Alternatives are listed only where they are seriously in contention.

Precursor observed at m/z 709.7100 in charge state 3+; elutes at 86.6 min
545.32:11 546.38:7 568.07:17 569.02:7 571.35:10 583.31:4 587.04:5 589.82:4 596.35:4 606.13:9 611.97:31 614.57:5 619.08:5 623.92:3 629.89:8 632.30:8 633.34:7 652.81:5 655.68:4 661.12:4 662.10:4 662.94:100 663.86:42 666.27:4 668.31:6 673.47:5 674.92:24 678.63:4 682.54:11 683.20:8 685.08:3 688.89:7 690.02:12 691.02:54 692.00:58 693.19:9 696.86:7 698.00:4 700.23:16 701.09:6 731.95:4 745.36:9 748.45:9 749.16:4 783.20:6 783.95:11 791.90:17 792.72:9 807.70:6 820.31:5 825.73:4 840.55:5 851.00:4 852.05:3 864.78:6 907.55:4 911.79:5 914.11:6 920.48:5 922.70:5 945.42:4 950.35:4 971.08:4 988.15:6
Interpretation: YHLNANASDPVSLLSGSLLR
Confidence: good, 90%
Modified residues: none
Chemical formula: C93H151N27O30
Precursor error: -1.8 ppm
Matched intensity: 16%
Bonds covered: 5 of 19
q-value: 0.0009
Precursor neutral mass: 2126.108 Da
Stretches of unproven order: Y1-D9, P10-V11, S12-L13, G16-R20
Ions assigned:
m/z 692.00: b13 2+
m/z 545.32: y5
m/z 571.35: y11 2+
m/z 748.45: b14 2+
m/z 745.36: y7
m/z 632.30: y6
m/z 945.42: y9

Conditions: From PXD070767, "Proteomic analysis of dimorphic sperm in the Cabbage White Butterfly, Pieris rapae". Sampled organism(s): Pieris rapae rapae. Experimental condition: health: wild-caught adult male. Protease used: trypsin. Instrument and fragmentation method: Orbitrap Fusion Lumos, CID. Low-resolution MS/MS; allow 0.5 m/z on fragment masses.